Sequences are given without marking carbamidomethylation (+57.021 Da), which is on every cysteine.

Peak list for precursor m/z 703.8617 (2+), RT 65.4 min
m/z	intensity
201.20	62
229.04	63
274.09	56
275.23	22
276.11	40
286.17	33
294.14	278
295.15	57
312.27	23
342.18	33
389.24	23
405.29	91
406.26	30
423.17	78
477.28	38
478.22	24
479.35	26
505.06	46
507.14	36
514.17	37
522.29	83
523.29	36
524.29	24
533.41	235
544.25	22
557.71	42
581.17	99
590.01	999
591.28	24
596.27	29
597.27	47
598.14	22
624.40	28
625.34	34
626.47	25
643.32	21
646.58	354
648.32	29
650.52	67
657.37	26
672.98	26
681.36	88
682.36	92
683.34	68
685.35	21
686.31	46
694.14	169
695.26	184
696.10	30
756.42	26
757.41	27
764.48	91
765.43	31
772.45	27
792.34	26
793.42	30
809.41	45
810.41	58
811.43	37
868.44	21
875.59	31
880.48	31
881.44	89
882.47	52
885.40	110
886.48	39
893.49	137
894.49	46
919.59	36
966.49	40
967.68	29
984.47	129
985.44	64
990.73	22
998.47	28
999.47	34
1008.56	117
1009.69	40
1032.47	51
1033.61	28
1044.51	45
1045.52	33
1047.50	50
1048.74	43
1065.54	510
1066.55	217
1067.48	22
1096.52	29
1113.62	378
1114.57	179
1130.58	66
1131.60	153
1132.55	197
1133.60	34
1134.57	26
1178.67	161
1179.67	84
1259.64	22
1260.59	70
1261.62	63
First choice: DILGDENKVEFK, 99%
Mods: none; Formula: C62H99N15O22; Precursor mass error: -0.0 ppm; Share of listed intensity explained: 64%; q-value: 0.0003; Taxon: Thermaerobacillus caldiproteolyticus; Precursor neutral mass: 1405.709 Da; Residues the ladder does not order: none
Peak annotations: 201.20 is a2 | 229.04 is b2 | 294.14 is y2 | 342.18 is b3 | 405.29 is y3-H2O | 423.17 is y3 | 514.17 is b5 | 522.29 is y4 | 523.29 is y4 isotope | 533.41 is y9^2 | 590.01 is y10^2 | 625.34 is b6-H2O | 643.32 is b6 | 646.58 is y11^2 | 650.52 is y5 | 757.41 is b7 | 764.48 is y6 | 765.43 is y6 isotope | 868.44 is b8-NH3 | 885.40 is b8 | 886.48 is b8 isotope | 893.49 is y7 | 894.49 is y7 isotope | 966.49 is b9-H2O | 967.68 is b9-H2O isotope | 984.47 is b9 | 985.44 is b9 isotope | 1008.56 is y8 | 1009.69 is y8 isotope | 1047.50 is y9-H2O | 1065.54 is y9 | 1066.55 is y9 isotope | 1096.52 is b10-NH3 | 1113.62 is b10 | 1114.57 is b10 isotope | 1178.67 is y10 | 1179.67 is y10 isotope | 1260.59 is b11 | 1261.62 is b11 isotope

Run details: The biological source of the sample is Thermaerobacillus caldiproteolyticus. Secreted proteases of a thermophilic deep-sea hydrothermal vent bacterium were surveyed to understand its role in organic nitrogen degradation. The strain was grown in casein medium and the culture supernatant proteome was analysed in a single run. Culture supernatant after 12 h at 55°C in casein medium; proteins precipitated with TCA/acetone, denatured in guanidine-HCl, reduced, alkylated, trypsin digested, ZipTip C18 desalted; LC-MS/MS on LTQ Orbitrap Elite. Recorded for this sample: strain: 1A02591; material: culture supernatant (secretome); medium: casein medium (0.3% casein, 0.2% yeast extract, artificial seawater, pH 7.5); time: 12 h growth at 55°C; extract: TCA/acetone precipitated proteins, trypsin digest; genome: JAEILW000000000. Digest: trypsin. For these measurements the instrument was LTQ Orbitrap Elite and fragmentation was done by CID. Fragments were measured at unit resolution, so match them within 0.5 m/z.